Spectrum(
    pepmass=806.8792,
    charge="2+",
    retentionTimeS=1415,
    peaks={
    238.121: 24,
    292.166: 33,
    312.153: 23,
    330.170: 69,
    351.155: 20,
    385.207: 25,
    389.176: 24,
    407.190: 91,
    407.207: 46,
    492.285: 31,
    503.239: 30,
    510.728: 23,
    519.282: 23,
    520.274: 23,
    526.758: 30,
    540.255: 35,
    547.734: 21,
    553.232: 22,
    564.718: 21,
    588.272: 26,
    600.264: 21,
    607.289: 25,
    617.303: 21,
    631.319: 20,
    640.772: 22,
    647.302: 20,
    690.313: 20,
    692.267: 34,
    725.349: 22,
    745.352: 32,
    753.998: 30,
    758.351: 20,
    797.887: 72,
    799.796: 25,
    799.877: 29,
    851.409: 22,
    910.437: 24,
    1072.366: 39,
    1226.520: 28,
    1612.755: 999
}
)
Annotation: [(647.302, "y6"), (725.349, "y13²⁺"), (292.166, "b2 +YK"), (407.190, "b3 +D"), (520.274, "b4 +I"), (389.176, "b3-H2O"), (745.352, "b6-NH3"), (1612.755, "precursor")]
Best match: YKDINQFGEGDQAK (90%)
PTMs: none
Elemental formula: C70H105N19O25
Precursor error: -5.6 ppm
Matched intensity: 57%
Backbone bonds with an ion: 5 of 13
Precursor neutral mass: 1611.744 Da

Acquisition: Cleavage enzyme: trypsin. The instrument in this experiment was timsTOF Pro.